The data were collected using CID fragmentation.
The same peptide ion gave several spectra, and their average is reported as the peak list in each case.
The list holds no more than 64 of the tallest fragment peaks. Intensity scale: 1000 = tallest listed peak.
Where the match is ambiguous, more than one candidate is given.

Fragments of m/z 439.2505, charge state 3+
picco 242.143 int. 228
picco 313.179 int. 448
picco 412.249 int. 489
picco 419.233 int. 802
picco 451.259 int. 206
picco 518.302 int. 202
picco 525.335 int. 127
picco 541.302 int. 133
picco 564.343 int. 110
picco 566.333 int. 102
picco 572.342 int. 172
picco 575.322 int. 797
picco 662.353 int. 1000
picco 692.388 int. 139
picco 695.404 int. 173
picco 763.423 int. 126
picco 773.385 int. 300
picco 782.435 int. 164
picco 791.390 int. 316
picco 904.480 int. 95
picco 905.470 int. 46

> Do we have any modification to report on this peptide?
None to report.

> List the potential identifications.
1) IQAVIESGVFPR (99%)

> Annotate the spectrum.
662.353: y6 | 419.233: y3 | 575.322: y5 | 412.249: b4 | 313.179: b3 | 791.390: y7 | 773.385: y7-H2O | 242.143: b2 | 518.302: y4 | 525.335: b5 | 904.480: y8 | 905.470: y8 M+1

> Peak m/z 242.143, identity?
The annotation at m/z 242.143 is b2, which stands for the first 2 residues (IQ), charge 1+.

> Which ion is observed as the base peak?
Ion: y6. m/z: 662.353. Corresponds to the last 6 residues (SGVFPR), charge 1+.

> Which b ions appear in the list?
b2, b3, b4 and b5.